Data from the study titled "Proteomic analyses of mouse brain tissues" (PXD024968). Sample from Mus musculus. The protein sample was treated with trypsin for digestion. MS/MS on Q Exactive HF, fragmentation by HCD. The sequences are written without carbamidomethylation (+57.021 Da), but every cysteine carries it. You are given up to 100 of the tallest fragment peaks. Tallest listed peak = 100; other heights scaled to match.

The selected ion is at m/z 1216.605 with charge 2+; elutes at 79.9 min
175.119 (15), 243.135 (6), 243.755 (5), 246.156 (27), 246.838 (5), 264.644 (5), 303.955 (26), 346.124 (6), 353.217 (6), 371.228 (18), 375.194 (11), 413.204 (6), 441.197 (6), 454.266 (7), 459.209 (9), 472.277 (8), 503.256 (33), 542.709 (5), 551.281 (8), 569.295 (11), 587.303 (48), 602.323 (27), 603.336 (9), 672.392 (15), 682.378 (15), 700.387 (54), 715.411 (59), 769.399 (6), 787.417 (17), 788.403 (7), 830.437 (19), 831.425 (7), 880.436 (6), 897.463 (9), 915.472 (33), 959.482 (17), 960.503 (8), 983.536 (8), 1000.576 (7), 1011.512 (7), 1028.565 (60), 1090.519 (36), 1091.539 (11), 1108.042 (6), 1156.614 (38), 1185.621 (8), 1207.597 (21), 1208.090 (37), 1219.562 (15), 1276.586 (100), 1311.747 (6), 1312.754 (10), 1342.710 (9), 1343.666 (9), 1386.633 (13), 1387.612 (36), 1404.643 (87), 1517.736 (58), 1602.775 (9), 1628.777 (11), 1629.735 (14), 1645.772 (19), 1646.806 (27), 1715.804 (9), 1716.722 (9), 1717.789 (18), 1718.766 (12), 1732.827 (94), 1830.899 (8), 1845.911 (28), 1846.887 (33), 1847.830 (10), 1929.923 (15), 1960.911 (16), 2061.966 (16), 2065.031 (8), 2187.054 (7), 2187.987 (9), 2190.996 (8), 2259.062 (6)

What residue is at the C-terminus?
It is arginine (R).

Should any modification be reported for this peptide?
No, none.

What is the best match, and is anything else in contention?
KLETDISQIQGEMEDIVQEAR (prob. 0.99)

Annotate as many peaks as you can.
y1 175.119, internal-LE 243.135, y2 246.156, internal-ETD 346.124, b3-H2O 353.217, b3 371.228, y3 375.194, b4-H2O 454.266, internal-LETD 459.209, b4 472.277, y4 503.256, b5-H2O 569.295, b5 587.303, y5 602.323, a6 672.392, b6-H2O 682.378, b6 700.387, y6 715.411, b7-H2O 769.399, b7 787.417, y7 830.437, b8-H2O 897.463, b8 915.472, y8 959.482, b9 1028.565, y9 1090.519, b10 1156.614, prec-H2O++ 1207.597, prec-NH3++ 1208.090, y10 1219.562, y11 1276.586, b12 1342.710, y12-H2O 1386.633, y12-NH3 1387.612, y12 1404.643, y13 1517.736, b14 1602.775, y14-NH3 1628.777, y14 1645.772, y15-NH3 1715.804, b15 1717.789, y15 1732.827, b16 1830.899, y16 1845.911, b17 1929.923, y17 1960.911, y18 2061.966, b19 2187.054, y19 2190.996